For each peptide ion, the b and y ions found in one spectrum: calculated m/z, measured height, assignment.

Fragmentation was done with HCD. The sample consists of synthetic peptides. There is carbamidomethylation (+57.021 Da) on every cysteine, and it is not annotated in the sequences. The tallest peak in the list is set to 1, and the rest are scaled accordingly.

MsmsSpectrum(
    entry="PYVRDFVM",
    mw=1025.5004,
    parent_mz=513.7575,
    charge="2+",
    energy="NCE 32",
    ions=[(150.058, 0.520, "y1"), (249.127, 0.080, "y2"), (261.123, 0.140, "b2"), (316.164, 0.470, "b5++"), (360.192, 0.020, "b3"), (389.698, 0.420, "b6++"), (439.232, 0.080, "b7++"), (516.293, 0.030, "b4"), (631.320, 0.270, "b5"), (667.323, 0.110, "y5"), (766.392, 0.630, "y6"), (778.388, 1.000, "b6"), (877.457, 0.470, "b7"), (929.455, 0.820, "y7")]
)

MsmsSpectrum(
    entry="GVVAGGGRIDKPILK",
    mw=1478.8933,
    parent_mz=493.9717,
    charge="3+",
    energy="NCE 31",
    ions=[(147.113, 0.080, "y1"), (157.097, 0.170, "b2"), (256.166, 0.160, "b3"), (260.197, 0.080, "y2"), (327.203, 0.020, "b4"), (470.334, 0.040, "y4"), (498.267, 0.020, "b7"), (548.846, 0.070, "y10++"), (577.356, 0.600, "y11++"), (612.875, 1.000, "y12++"), (662.409, 0.640, "y13++")]
)

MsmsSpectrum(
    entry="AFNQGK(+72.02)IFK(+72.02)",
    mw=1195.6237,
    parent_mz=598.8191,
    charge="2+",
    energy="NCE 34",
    ions=[(219.113, 0.088, "b2"), (219.134, 1.000, "y1"), (333.156, 0.048, "b3"), (359.680, 0.007, "b6++"), (366.202, 0.958, "y2"), (461.214, 0.048, "b4"), (479.286, 0.063, "y3"), (518.236, 0.070, "b5"), (718.352, 0.087, "b6"), (831.436, 0.033, "b7"), (864.483, 0.010, "y6"), (978.504, 0.009, "b8")]
)

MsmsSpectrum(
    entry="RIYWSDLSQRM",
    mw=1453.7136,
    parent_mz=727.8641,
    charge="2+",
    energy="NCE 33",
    ions=[(150.058, 0.092, "y1"), (270.192, 0.092, "b2"), (306.159, 0.062, "y2"), (433.256, 0.077, "b3"), (434.218, 0.015, "y3"), (511.259, 0.031, "b8++"), (619.335, 0.077, "b4"), (634.334, 0.892, "y5"), (653.339, 0.338, "b10++"), (706.367, 0.062, "b5"), (821.394, 1.000, "b6"), (836.393, 0.108, "y7"), (934.478, 0.185, "b7"), (1021.510, 0.138, "b8"), (1022.472, 0.138, "y8"), (1149.569, 0.092, "b9"), (1185.536, 0.169, "y9"), (1298.620, 0.138, "y10")]
)

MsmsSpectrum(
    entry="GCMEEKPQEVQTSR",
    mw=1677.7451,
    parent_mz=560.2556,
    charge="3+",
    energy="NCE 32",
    ions=[(175.119, 0.090, "y1"), (218.059, 0.380, "b2"), (262.151, 0.010, "y2"), (349.100, 0.010, "b3"), (363.199, 0.060, "y3"), (472.743, 0.200, "y8++"), (491.257, 0.170, "y4"), (536.791, 0.200, "y9++"), (590.326, 0.120, "y5"), (601.312, 0.120, "y10++"), (665.833, 0.190, "y11++"), (719.368, 0.120, "y6"), (731.354, 0.480, "y12++"), (847.427, 0.080, "y7"), (944.480, 1.000, "y8"), (1072.575, 0.030, "y9"), (1201.617, 0.030, "y10")]
)

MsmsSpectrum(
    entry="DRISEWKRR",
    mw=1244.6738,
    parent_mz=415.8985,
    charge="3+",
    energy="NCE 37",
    ions=[(166.114, 0.030, "y2++"), (175.119, 1.000, "y1"), (230.161, 0.060, "y3++"), (236.629, 0.020, "b4++"), (272.135, 0.310, "b2"), (323.201, 0.640, "y4++"), (331.220, 0.070, "y2"), (385.219, 0.140, "b3"), (387.722, 0.050, "y5++"), (431.238, 0.610, "y6++"), (459.315, 0.050, "y3"), (472.251, 0.260, "b4"), (487.780, 0.690, "y7++"), (601.294, 0.550, "b5"), (645.394, 0.020, "y4"), (787.373, 0.060, "b6"), (861.469, 0.020, "y6"), (915.468, 0.040, "b7")]
)

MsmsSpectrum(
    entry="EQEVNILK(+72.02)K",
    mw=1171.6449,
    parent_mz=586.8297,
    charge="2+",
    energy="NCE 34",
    ions=[(147.113, 0.455, "y1"), (258.108, 0.213, "b2"), (347.229, 1.000, "y2"), (387.151, 0.070, "b3"), (460.313, 0.776, "y3"), (522.308, 0.034, "y8++"), (573.397, 0.279, "y4"), (687.440, 0.835, "y5"), (786.508, 0.400, "y6"), (915.551, 0.431, "y7")]
)

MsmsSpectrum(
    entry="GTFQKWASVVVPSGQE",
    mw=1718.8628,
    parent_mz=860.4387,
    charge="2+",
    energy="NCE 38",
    ions=[(148.060, 0.050, "y1"), (159.076, 0.020, "b2"), (306.145, 0.020, "b3"), (333.140, 0.110, "y3"), (420.173, 0.110, "y4"), (434.203, 0.070, "b4"), (517.225, 1.000, "y5"), (562.298, 0.070, "b5"), (616.294, 0.140, "y6"), (748.378, 0.120, "b6"), (819.415, 0.080, "b7"), (906.447, 0.060, "b8"), (1005.515, 0.080, "b9"), (1104.584, 0.080, "b10"), (1203.652, 0.020, "b11")]
)

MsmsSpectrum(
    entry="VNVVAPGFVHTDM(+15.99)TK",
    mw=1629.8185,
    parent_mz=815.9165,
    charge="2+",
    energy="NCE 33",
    ions=[(147.113, 0.050, "y1"), (214.119, 1.000, "b2"), (248.160, 0.018, "y2"), (313.187, 0.783, "b3"), (395.196, 0.050, "y3"), (412.255, 0.094, "b4"), (483.293, 0.053, "b5"), (510.223, 0.039, "y4"), (526.247, 0.021, "y9++"), (574.774, 0.210, "y10++"), (610.292, 0.095, "y11++"), (611.271, 0.076, "y5"), (659.827, 0.018, "y12++"), (709.361, 0.027, "y13++"), (748.329, 0.178, "y6"), (847.398, 0.068, "y7"), (994.466, 0.017, "y8"), (1051.488, 0.097, "y9"), (1148.541, 0.705, "y10"), (1219.578, 0.280, "y11"), (1236.637, 0.017, "b12"), (1318.646, 0.105, "y12")]
)

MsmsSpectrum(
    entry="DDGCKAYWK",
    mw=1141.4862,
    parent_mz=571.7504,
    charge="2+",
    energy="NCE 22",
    ions=[(147.113, 0.290, "y1"), (231.061, 0.070, "b2"), (288.083, 0.020, "b3"), (333.192, 0.160, "y2"), (428.213, 0.030, "y6++"), (448.113, 0.060, "b4"), (456.723, 1.000, "y7++"), (496.255, 0.070, "y3"), (498.698, 0.020, "b8++"), (514.237, 0.690, "y8++"), (567.293, 0.150, "y4"), (576.208, 0.040, "b5"), (647.245, 0.070, "b6"), (695.388, 0.070, "y5"), (810.309, 0.180, "b7"), (855.418, 0.030, "y6"), (912.440, 0.060, "y7"), (996.388, 0.210, "b8")]
)

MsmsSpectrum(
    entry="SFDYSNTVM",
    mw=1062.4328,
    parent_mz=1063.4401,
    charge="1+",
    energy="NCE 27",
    ions=[(235.108, 0.150, "b2"), (249.127, 0.100, "y2"), (350.135, 1.000, "b3"), (513.198, 0.220, "b4"), (600.230, 0.210, "b5"), (714.273, 0.220, "b6"), (815.321, 0.520, "b7"), (914.389, 0.150, "b8")]
)